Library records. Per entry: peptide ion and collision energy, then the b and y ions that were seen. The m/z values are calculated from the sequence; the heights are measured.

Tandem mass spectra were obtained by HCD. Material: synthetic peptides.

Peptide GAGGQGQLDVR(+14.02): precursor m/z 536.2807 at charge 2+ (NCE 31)
129.066	110	b2
186.087	160	b3
189.135	210	y1
243.109	190	b4
288.203	629	y2
371.167	60	b5
403.230	220	y3
415.230	60	y7++
428.189	30	b6
472.251	70	y9++
516.314	280	y4
644.373	170	y5
701.394	999	y6
829.453	120	y7
886.474	70	y8
943.496	110	y9

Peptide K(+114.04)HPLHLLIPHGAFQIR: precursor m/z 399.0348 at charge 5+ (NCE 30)
175.119	240	y1
243.138	30	b5+++
288.203	240	y2
356.222	40	b8+++
380.204	30	b2
414.727	500	y7++
416.262	160	y3
420.746	80	b6++
434.259	130	b10+++
453.267	30	b11+++
463.254	490	y8++
467.942	220	y12+++
505.637	50	y13+++
519.796	90	y9++
537.988	180	y14+++
563.330	310	y4
632.880	80	y11++
634.367	170	y5
650.885	20	b10++
691.389	999	y6
701.409	130	y12++
828.448	170	y7
925.500	460	y8
1038.584	50	y9
1151.668	50	y10

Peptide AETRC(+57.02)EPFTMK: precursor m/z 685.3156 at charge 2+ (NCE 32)
147.113	949	y1
201.087	180	b2
278.153	769	y2
302.135	30	b3
374.158	100	b6++
379.201	480	y3
422.685	300	b7++
458.236	120	b4
496.219	150	b8++
526.269	40	y4
546.743	280	b9++
585.276	859	y9++
618.266	90	b5
623.322	400	y5
649.797	60	y10++
747.309	999	b6
752.365	40	y6
844.362	80	b7
912.395	70	y7
991.430	589	b8
1092.478	689	b9
1169.544	60	y9
1223.518	390	b10

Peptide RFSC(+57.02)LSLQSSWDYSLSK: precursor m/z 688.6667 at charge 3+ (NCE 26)
147.113	80	y1
234.145	170	y2
347.229	110	y3
376.181	260	b6++
391.209	190	b3
432.723	60	b7++
434.261	140	y4
449.719	40	y7++
496.753	60	b8++
540.269	170	b9++
551.240	230	b4
597.324	240	y5
600.780	110	y10++
657.322	140	y11++
664.324	330	b5
712.351	599	y6
734.338	140	b12++
751.356	819	b6
864.440	669	b7
898.430	629	y7
985.463	470	y8
992.498	290	b8
1072.495	999	y9
1079.530	60	b9
1166.562	70	b10
1200.553	250	y10

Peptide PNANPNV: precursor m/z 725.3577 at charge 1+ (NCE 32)
212.103	639	b2
232.129	100	y2
283.140	420	b3
329.182	869	y3
397.183	999	b4
443.225	100	y4
494.236	100	b5
608.279	50	b6

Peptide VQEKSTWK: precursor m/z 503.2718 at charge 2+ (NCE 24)
147.113	270	y1
228.134	460	b2
333.192	20	y2
357.177	90	b3
453.738	340	y7++
485.272	150	b4
521.272	120	y4
572.304	90	b5
649.367	150	y5
673.352	40	b6
778.409	999	y6
859.431	160	b7
906.468	120	y7

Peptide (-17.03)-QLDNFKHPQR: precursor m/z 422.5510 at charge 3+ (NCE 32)
175.119	140	y1
200.619	270	y3++
225.123	130	b2
269.148	160	y4++
303.178	130	y2
333.196	90	y5++
340.150	40	b3
400.230	999	y3
406.730	150	y6++
433.711	20	b7++
454.193	40	b4
463.751	120	y7++
521.265	210	y8++
537.289	509	y4
601.262	40	b5
665.384	100	y5
812.453	30	y6

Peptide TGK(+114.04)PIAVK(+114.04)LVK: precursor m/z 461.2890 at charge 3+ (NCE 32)
147.113	390	y1
159.076	110	b2
246.181	340	y2
249.637	30	b4++
301.205	20	y4++
306.179	20	b5++
341.698	50	b6++
350.739	90	y5++
359.265	320	y3
401.214	719	b3
491.326	100	y8++
498.267	90	b4
512.301	20	b8++
601.403	999	y4
611.351	230	b5
618.377	20	b10++
682.388	500	b6
700.472	559	y5
771.509	629	y6
781.457	110	b7
884.593	80	y7
981.646	180	y8
1023.595	10	b8